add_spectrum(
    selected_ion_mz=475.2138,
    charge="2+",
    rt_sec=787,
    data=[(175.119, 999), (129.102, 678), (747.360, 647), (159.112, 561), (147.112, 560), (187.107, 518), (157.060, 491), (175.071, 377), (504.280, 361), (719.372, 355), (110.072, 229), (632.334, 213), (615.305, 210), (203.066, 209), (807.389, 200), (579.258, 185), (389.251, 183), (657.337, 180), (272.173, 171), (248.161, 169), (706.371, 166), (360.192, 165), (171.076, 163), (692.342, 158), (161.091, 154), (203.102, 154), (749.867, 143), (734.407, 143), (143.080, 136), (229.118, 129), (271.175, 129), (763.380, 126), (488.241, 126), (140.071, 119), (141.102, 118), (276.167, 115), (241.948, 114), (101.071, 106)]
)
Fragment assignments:
175.119  y1 +R
276.167  y2 +T
389.251  y3 +L
504.280  y4 +D
632.334  y5 +Q
747.360  y6 +D
203.066  b2 +SD
615.305  y5-NH3
175.071  a2
101.071  immonium Q
Putative IDs:
- SDDQDLTR | very strong
Modifications: none; Molecular formula: C36H60N12O18; Mass error: -1.9 ppm; Bonds covered: 6 of 7; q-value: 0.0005; Protein: Mediator of RNA polymerase II transcription subunit 16 (MED16, Q9Y2X0); Residues: 53-60; Order not fixed by the main ion series: S1-D2

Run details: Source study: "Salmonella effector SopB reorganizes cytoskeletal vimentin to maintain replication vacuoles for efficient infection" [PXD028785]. This sample is of Homo sapiens origin. Recorded for this sample: material: cell lysate; extract: anti-vimentin immunoprecipitation. Enzyme: trypsin. The instrument was Q Exactive HF, and the fragmentation method was HCD.